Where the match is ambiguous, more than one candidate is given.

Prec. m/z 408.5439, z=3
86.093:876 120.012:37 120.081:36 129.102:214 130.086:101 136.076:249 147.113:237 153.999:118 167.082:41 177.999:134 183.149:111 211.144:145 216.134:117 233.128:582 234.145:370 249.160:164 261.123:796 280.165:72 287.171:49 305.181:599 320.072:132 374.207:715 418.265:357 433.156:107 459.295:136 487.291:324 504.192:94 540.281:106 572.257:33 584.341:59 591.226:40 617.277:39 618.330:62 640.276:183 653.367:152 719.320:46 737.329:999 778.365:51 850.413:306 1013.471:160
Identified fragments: 737.329 y6+, 261.123 int. PY, 374.207 b3+, 305.181 y3+, 233.128 int. PY-CO, 234.145 y2+, 418.265 y4+, 487.291 b4+, 850.413 y7+, 136.076 immonium Y, 147.113 y1+, 129.102 y1-H2O+, 640.276 y5+, 1013.471 y8+, 211.144 b2+, 459.295 a4+, 320.072 int. PC[Cysteinyl], 216.134 y2-H2O+, 183.149 a2+, 433.156 int. LPC[Cysteinyl], 130.086 y1-NH3+, 504.192 int. PC[Cysteinyl]LA, 584.341 b5+, 287.171 y3-H2O+, 719.320 y6-H2O+, 591.226 int. PC[Cysteinyl]LAS
Likeliest peptide: LPYLPC[Cysteinyl]LASK
Posterior probability: 90%
Runners-up: none
Formula: C55H90N12O15S2
Precursor mass error: +0.7 ppm
Share of listed intensity explained: 79%
Species: Sordaria macrospora
Precursor neutral mass: 1222.610 Da
Order taken from the database: L1-P2

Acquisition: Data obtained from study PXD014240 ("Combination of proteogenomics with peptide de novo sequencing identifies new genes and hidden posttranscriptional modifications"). The sample was prepared from Sordaria macrospora. Sample details: strain: R19027 (wild type); genotype: wild type; genome: PRJNA391581; material: mycelium; time: 7 days; medium: BMM liquid medium; method: trypsin digestion, pH 8. The peptides result from digestion with trypsin.